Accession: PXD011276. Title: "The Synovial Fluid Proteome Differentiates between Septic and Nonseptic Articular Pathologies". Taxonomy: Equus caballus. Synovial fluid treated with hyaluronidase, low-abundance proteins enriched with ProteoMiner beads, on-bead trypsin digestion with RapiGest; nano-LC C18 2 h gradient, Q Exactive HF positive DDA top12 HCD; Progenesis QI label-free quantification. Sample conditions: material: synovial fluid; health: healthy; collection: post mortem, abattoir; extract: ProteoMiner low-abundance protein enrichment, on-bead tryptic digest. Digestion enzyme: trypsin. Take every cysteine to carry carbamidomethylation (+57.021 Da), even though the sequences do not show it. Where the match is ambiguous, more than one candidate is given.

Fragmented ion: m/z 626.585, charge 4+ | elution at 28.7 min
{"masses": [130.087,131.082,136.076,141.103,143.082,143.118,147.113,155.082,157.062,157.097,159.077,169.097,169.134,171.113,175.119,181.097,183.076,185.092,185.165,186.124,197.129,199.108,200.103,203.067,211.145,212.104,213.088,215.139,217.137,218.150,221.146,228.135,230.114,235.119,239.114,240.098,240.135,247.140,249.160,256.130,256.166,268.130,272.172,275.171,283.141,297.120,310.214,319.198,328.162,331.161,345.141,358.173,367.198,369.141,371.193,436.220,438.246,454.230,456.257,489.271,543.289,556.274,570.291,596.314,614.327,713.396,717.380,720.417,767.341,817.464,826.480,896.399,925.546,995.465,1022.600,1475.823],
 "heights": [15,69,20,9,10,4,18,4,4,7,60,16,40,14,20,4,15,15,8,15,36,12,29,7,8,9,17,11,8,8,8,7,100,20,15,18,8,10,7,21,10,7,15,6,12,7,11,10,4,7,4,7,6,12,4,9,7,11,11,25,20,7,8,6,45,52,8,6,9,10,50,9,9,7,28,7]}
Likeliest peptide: SAAQQELDGKPASPTPVIVASHTAK
Posterior probability: 0.99
Matched intensity: 68%
Bond coverage: 14 of 24
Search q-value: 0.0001
Order not shown by the fragments: S1-A2, Q5-K10, P11-T15
Peak assignments:
  130.09 y1-NH3
  131.08 a2
  141.10 internal PA-CO
  143.08 internal AA
  143.12 internal VA-CO
  147.11 y1
  157.10 internal SP-CO
  159.08 b2
  169.10 internal PA
  169.13 internal PV-CO
  171.11 internal VA
  181.10 internal PT-H2O
  185.09 internal SP
  186.12 internal GK
  197.13 internal PV
  199.11 internal PT
  200.10 internal AQ
  212.10 b3-H2O
  218.15 y2
  230.11 b3
  239.11 internal HT
  256.13 internal PAS
  310.21 internal PVI
  319.20 y3
  328.16 internal AQQ
  358.17 b4
  371.19 internal QEL
  438.25 y4-H2O
  454.23 internal PASPT
  456.26 y4
  543.29 y5
  596.31 y6-H2O
  614.33 y6
  713.40 y7
  826.48 y8
  925.55 y9
  1022.60 y10
  1475.82 y15